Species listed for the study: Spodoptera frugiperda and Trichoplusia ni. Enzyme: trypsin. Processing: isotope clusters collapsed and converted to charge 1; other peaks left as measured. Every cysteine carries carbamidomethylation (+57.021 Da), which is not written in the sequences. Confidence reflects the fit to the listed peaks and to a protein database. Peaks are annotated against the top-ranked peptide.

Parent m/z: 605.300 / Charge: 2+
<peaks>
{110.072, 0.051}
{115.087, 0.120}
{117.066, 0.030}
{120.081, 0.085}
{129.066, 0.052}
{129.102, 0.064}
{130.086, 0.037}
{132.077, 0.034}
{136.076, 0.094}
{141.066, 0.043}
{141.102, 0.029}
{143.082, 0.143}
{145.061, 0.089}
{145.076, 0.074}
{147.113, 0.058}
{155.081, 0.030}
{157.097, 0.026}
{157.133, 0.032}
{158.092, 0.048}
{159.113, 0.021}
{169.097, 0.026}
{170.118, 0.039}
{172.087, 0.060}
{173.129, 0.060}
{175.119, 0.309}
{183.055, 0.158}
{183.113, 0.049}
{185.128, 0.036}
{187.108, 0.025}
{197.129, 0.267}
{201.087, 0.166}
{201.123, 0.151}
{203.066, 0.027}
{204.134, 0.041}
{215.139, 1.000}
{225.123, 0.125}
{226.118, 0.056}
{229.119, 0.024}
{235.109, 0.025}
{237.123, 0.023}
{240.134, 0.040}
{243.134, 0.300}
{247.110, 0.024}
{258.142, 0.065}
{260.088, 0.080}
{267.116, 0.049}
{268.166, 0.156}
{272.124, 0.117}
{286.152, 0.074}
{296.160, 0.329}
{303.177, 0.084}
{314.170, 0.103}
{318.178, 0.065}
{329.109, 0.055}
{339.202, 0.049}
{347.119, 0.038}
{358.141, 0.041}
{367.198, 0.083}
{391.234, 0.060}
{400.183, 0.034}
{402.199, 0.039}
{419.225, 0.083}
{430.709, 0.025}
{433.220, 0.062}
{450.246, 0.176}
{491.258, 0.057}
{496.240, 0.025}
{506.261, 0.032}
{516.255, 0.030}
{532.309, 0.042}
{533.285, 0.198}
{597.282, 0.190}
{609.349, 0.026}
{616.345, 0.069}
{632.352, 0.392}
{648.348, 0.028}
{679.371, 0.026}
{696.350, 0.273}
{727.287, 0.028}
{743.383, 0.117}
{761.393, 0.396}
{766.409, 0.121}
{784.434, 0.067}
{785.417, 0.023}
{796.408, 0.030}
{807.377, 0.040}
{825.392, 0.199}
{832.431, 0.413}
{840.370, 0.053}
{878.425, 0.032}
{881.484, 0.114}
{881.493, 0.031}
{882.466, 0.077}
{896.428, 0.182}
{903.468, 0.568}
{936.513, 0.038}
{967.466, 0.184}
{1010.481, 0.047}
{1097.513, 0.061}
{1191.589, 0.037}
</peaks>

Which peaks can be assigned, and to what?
[(120.081, "Imm-F"), (158.092, "y1-17"), (175.119, "y1"), (215.139, "a2"), (225.123, "b2-18"), (243.134, "b2"), (272.124, "AAE internal"), (286.152, "y2-17"), (296.160, "b3-18"), (303.177, "y2"), (314.170, "b3"), (367.198, "b4-18"), (433.220, "y3-17"), (450.246, "y3"), (496.240, "b5-18"), (533.285, "y4-64"), (597.282, "y4"), (632.352, "y5-64"), (696.350, "y5"), (761.393, "y6-64"), (807.377, "y6-18"), (825.392, "y6"), (832.431, "y7-64"), (878.425, "y7-18"), (896.428, "y7"), (903.468, "y8-64"), (967.466, "y8")]

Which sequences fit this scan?
ELAAEVM(ox)FQR
Probability: 99%

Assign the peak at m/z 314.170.
Identity of m/z 314.170: b3 - the first 3 residues (ELA), charge 1+.